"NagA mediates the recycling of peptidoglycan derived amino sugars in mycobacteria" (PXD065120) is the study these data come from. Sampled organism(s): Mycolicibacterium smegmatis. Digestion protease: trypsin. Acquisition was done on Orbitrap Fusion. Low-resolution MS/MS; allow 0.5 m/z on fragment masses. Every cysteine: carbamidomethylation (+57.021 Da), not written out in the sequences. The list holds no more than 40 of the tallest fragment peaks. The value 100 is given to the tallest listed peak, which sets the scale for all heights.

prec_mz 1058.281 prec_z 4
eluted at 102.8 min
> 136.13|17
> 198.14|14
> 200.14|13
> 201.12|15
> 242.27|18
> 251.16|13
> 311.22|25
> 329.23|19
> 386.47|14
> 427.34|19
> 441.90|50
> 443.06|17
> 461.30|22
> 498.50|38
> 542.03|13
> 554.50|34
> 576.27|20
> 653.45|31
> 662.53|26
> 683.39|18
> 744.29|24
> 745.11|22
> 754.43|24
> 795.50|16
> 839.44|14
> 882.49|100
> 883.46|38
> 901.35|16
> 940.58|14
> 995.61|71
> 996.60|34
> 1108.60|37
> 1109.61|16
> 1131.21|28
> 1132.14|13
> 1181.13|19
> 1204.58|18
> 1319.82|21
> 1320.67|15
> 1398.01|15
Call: IGHFVEAQILQSLGVDYVDESEVLTPADYTNHIDKWK [probable]
Elemental formula: C192H289N47O61; Share of listed intensity explained: 68%; Backbone bonds with an ion: 13 of 36; Source protein: Pyridoxal 5'-phosphate synthase subunit PdxS (pdxS, A0QWG8); Position in protein: 93-129; Organism: Mycolicibacterium smegmatis
Assigned peaks:
> 136.13|17 Imm-Y
> 198.14|14 ?
> 200.14|13 ?
> 201.12|15 ?
> 242.27|18 ?
> 251.16|13 ?
> 311.22|25 ?
> 329.23|19 ?
> 386.47|14 ?
> 427.34|19 a4
> 441.90|50 b8^2
> 443.06|17 ?
> 461.30|22 y3
> 498.50|38 b9^2
> 542.03|13 ?
> 554.50|34 b5 or b10^2
> 576.27|20 y4
> 653.45|31 ?
> 662.53|26 b12^2
> 683.39|18 b6
> 744.29|24 ?
> 745.11|22 ?
> 754.43|24 b7
> 795.50|16 ?
> 839.44|14 ?
> 882.49|100 b8
> 883.46|38 b8 iso1
> 901.35|16 y15^2
> 940.58|14 y7
> 995.61|71 b9
> 996.60|34 b9 iso1
> 1108.60|37 b10
> 1109.61|16 b10 iso1
> 1131.21|28 y19^2
> 1132.14|13 ?
> 1181.13|19 ?
> 1204.58|18 y9
> 1319.82|21 y22^2 or y10
> 1320.67|15 ?
> 1398.01|15 y24^2